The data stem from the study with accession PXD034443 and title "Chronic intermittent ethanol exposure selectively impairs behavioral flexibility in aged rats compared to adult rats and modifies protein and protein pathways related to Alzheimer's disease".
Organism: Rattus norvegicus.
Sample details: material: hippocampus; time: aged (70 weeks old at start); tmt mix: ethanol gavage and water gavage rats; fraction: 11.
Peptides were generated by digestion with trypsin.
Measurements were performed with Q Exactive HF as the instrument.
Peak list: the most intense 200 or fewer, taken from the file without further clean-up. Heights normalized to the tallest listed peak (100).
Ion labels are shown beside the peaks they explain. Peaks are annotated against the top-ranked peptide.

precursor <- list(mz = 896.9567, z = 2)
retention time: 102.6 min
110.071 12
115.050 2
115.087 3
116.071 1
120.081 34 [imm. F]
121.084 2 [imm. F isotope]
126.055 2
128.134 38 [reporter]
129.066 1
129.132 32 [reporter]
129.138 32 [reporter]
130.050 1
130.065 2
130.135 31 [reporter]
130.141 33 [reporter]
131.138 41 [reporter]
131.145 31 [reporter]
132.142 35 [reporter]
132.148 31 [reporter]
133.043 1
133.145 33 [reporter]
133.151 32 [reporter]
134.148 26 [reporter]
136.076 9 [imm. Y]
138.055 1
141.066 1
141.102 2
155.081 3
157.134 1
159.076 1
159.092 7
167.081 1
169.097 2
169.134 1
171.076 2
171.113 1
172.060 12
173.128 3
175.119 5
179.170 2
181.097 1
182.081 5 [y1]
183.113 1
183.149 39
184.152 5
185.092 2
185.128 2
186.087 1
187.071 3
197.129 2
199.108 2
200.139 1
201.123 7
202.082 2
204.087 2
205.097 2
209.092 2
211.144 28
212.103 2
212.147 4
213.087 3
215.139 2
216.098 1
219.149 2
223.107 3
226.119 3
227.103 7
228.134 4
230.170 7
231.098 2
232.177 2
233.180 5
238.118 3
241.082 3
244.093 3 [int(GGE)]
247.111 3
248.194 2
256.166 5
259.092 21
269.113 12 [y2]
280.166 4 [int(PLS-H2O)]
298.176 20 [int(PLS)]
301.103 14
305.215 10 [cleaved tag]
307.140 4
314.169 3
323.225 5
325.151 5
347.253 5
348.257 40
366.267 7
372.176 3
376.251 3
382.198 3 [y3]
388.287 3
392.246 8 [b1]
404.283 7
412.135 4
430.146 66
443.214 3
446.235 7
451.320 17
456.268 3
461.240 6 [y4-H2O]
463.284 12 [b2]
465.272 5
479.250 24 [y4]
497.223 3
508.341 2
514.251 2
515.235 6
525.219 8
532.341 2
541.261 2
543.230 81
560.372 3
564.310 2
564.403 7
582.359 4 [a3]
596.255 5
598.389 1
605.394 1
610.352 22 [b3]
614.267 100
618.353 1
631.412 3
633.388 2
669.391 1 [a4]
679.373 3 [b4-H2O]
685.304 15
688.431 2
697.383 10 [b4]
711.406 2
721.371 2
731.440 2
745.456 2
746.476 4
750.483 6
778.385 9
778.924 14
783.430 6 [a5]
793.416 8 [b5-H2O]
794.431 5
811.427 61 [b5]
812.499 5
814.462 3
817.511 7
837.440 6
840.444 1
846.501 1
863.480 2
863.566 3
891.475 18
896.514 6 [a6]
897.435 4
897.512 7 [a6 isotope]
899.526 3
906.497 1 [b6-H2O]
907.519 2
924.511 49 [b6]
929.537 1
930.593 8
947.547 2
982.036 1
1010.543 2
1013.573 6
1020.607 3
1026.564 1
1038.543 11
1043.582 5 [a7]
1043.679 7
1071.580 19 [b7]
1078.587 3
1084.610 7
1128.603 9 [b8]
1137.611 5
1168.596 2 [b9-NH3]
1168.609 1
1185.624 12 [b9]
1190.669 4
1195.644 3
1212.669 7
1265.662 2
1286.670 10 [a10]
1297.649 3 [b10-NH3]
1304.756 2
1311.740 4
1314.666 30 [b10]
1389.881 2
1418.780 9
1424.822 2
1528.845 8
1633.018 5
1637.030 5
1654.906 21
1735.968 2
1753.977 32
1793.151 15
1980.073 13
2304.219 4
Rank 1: (tmtpro)-SAFSNLFGGEPLSY
ID confidence: confident
Not ruled out: none found
Mods: a TMTpro tag on the N-terminus; Molecular formula: C77[13C]7H122N16[15N]2O25; Precursor error: -0.9 ppm; Share of listed intensity explained: 45%; Backbone bonds with an ion: 13 of 13; Protein: Transferrin receptor protein 1 (Tfrc, Q99376); Position in protein: 7-20; Cleavage: one end was not made by the enzyme